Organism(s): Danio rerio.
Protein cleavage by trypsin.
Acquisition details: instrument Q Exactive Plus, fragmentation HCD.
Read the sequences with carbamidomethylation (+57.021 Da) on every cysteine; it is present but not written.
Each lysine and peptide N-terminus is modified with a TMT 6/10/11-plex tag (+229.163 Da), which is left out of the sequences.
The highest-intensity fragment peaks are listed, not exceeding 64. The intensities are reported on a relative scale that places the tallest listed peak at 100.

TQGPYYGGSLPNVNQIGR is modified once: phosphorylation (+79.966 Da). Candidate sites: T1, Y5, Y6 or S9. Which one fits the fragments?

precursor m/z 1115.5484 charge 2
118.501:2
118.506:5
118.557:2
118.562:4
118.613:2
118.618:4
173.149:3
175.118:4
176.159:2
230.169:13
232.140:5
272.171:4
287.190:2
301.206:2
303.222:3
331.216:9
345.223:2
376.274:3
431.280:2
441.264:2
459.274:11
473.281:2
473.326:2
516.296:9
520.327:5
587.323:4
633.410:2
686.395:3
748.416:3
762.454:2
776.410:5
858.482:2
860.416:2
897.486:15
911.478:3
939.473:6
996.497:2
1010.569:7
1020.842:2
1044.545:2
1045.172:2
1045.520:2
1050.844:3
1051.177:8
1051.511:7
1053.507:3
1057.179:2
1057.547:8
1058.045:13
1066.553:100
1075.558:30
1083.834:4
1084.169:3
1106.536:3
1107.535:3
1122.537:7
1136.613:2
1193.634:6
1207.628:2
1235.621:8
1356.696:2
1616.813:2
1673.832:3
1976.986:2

Site = S9; peptide = TQGPYYGGS(+79.97)LPNVNQIGR. S9 fits b6 at 939.473, b7 at 996.497 and b8 at 1053.507; the alternative, Y6, fails to. The fragment evidence, b5 at 776.410, b6 at 939.473 and b8 at 1053.507, agrees with S9 but not with Y5. S9 fits b1 at 331.216, b2 at 459.274 and b3 at 516.296; the alternative, T1, fails to.

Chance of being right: 99%
Matched peaks: 175.118: y1; 232.140: y2; 345.223: y3; 473.281: y4; 587.323: y5; 686.395: y6; 897.486: y8; 1010.569: y9; 331.216: b1; 459.274: b2; 516.296: b3; 776.410: b5; 939.473: b6; 996.497: b7; 1053.507: b8; 1136.613: y11-H3PO4; 1193.634: y12-H3PO4; 1356.696: y13-H3PO4; 1616.813: y15-H3PO4; 1673.832: y16-H3PO4; 441.264: b2-H2O; 1122.537: b9-H3PO4; 1235.621: b10-H3PO4; 303.222: a1; 431.280: a2; 748.416: a5; 911.478: a6; 1066.553: precursor-H3PO4++; 1106.536: precursor-H2O++; 230.169: tag ion